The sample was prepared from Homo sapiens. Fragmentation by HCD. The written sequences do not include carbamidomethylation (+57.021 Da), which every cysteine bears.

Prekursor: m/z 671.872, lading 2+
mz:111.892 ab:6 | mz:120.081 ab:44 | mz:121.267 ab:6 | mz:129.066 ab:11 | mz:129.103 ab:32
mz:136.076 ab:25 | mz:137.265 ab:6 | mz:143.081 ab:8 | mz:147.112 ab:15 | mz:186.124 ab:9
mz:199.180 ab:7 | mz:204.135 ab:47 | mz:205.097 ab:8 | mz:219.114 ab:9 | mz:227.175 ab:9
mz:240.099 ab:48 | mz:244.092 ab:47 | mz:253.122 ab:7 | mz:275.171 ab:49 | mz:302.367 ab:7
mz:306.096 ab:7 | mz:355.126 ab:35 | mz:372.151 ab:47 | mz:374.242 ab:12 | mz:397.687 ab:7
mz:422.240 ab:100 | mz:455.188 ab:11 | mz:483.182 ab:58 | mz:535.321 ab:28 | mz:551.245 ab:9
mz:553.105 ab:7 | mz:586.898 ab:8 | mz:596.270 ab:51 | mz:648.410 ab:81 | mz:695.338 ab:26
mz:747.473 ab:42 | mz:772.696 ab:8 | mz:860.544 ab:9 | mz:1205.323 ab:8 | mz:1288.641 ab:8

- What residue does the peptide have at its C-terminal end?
  That is lysine (K).

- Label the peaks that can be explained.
  147.112: y1 +K, 204.135: y2 +G, 275.171: y3 +A, 422.240: y4 +F, 535.321: y5 +I, 648.410: y6 +L, 747.473: y7 +V, 374.242: y7++, 860.544: y8 +L, 483.182: b4, 596.270: b5 +L, 695.338: b6 +V, 129.103: y1-H2O, 186.124: y2-H2O, 455.188: a4, 129.066: AG internal, 199.180: LI-CO internal, 219.114: FA internal, 227.175: LI internal, 120.081: immonium F

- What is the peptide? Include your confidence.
    HTDQ(+0.98)LVLIFAGK, 0.99

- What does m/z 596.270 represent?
  The ion observed at m/z 596.270 is b5. It represents the first 5 residues (HTDQL), charge 1+.